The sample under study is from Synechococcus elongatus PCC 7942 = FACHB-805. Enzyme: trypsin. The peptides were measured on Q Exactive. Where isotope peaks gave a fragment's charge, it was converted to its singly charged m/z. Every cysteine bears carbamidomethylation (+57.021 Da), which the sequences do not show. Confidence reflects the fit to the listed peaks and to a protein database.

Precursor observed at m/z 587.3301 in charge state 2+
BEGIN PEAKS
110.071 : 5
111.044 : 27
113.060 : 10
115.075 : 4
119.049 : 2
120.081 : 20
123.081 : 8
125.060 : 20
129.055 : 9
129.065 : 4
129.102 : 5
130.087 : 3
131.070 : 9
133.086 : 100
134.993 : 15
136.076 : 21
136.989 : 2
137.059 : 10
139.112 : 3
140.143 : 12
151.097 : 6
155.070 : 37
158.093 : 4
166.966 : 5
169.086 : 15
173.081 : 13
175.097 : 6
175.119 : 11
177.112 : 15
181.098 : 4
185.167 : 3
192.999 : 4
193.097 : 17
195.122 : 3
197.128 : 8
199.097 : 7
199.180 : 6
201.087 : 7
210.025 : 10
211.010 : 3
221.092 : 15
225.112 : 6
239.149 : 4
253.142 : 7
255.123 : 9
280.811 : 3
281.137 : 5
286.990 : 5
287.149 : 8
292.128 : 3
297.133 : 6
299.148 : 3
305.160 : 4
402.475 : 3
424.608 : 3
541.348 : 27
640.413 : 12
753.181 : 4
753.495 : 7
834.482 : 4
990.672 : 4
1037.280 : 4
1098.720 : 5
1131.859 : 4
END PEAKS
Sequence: GYAEIVPVIGR (90%)
Theoretical neutral mass: 1172.6554 Da; Error: -8.3 ppm; Explained intensity: 19%; Observed mass: 1172.646 Da
Annotation: 136.076 -> imm. Y, 158.093 -> y1-17, 175.119 -> y1, 193.097 -> a2, 221.092 -> b2, 292.128 -> b3, 541.348 -> y5, 640.413 -> y6, 753.495 -> y7